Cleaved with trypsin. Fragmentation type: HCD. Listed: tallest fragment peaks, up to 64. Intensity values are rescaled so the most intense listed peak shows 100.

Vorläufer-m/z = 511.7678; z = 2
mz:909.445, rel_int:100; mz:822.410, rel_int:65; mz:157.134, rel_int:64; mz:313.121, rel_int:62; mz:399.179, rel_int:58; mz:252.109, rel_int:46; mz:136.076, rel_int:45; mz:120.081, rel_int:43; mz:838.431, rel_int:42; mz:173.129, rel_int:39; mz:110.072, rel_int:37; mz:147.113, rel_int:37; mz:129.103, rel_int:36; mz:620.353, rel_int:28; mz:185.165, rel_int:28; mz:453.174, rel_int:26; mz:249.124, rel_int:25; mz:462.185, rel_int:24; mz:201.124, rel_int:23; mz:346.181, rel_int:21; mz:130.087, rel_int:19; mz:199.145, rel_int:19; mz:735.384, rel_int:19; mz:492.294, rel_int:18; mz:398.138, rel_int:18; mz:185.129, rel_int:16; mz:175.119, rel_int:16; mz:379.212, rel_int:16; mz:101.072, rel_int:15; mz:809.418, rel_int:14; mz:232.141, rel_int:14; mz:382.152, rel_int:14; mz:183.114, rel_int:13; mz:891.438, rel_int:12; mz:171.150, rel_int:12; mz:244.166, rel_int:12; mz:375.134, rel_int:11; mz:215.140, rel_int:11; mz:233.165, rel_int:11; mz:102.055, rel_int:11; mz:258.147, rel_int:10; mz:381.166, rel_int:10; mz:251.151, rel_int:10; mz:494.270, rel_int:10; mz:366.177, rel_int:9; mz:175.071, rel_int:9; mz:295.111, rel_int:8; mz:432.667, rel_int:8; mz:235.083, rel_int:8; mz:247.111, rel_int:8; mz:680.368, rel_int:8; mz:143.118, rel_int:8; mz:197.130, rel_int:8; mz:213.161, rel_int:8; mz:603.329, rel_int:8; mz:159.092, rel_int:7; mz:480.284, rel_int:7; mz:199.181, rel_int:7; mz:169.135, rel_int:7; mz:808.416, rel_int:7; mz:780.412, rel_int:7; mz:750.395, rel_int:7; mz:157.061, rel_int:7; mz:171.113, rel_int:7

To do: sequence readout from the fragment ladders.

A precursor at m/z 511.7678 with charge 2+ means a neutral mass of 1021.521 Da.

y ions in order from the C-terminus, measured from water plus a proton (19.018):
y1 175.119: +156.101 = R
y2 232.141: +57.022 = G
y3 379.212: +147.071 = F
y4 492.294: +113.082 = L/I
y5 620.353: +128.059 = Q
y6 735.384: +115.031 = D
y7 822.410: +87.026 = S
y8 909.445: +87.035 = S
Remainder from the last y ion to MH+: 113.08 = L/I

The matched peptide is ISSDQLFGR, calculated mass 1021.519 Da. Telling L from I takes more than these masses.

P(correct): 99%
Peak identities: y8 (909.445) | y7 (822.410) | imm(F) (120.081) | a2 (173.129) | y5 (620.353) | b2 (201.124) | y6 (735.384) | y4 (492.294) | y1 (175.119) | y3 (379.212) | imm(Q) (101.072) | y2 (232.141) | b2-H2O (183.114) | y8-H2O (891.438) | y5-NH3 (603.329)